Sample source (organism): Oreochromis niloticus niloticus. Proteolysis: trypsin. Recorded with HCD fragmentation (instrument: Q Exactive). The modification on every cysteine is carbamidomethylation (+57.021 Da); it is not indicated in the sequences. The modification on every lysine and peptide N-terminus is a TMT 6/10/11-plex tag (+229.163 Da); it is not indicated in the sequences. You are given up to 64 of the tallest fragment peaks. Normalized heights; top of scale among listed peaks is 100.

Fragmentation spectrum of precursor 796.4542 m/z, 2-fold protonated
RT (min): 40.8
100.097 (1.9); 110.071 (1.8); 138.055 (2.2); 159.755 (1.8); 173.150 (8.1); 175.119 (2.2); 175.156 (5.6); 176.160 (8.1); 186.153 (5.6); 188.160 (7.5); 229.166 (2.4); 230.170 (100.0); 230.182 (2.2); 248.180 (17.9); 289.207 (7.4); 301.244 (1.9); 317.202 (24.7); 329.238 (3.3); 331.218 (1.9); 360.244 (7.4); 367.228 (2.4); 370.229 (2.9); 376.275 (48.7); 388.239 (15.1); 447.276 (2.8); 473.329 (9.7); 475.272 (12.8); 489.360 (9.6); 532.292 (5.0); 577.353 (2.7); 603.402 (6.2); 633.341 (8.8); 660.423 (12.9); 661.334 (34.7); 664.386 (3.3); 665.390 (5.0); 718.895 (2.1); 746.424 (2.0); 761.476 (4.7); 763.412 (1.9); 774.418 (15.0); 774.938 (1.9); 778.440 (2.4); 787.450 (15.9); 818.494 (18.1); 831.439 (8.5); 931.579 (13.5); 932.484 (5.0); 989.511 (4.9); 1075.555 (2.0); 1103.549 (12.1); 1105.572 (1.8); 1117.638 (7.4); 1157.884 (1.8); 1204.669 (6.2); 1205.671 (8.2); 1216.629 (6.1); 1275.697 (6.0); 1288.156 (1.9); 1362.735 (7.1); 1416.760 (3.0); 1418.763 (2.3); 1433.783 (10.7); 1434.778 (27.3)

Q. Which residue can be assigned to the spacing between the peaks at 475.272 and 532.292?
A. For a gap of 57.020, the match is glycine (G), with residue mass 57.021.

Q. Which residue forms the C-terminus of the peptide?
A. Lysine, written K.

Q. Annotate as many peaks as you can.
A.
| m/z | ion |
|---|---|
| 230.17 | cleaved tag |
| 289.21 | a1 |
| 317.20 | b1 |
| 360.24 | a2 |
| 370.23 | b2-H2O |
| 376.28 | y1 |
| 388.24 | b2 |
| 447.28 | a3 |
| 475.27 | b3 |
| 489.36 | y2 |
| 532.29 | b4 |
| 603.40 | y3 |
| 633.34 | a5 |
| 660.42 | y4 |
| 661.33 | b5 |
| 746.42 | a6 |
| 761.48 | y5 |
| 774.42 | b6 |
| 787.45 | p-H2O^2 |
| 818.49 | y6 |
| 831.44 | b7 |
| 931.58 | y7 |
| 932.48 | b8 |
| 989.51 | b9 |
| 1075.56 | a10 |
| 1103.55 | b10 |
| 1117.64 | y9 |
| 1204.67 | y10 |
| 1205.67 | y10 iso1 |
| 1216.63 | b11 |
| 1275.70 | y11 |

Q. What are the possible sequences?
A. SASGELGTGNIK
Reliability: secure, 99%
Next best: none close

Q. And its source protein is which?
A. DNA sliding clamp PCNA (PCNA, A0A669EG94), residues 170 to 181.

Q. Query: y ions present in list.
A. y1, y2, y3, y4, y5, y6, y7, y9, y10 and y11.

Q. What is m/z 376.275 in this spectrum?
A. m/z 376.275: y1, the last residue (K), charge 1+.

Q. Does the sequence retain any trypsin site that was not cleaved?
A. Zero missed sites.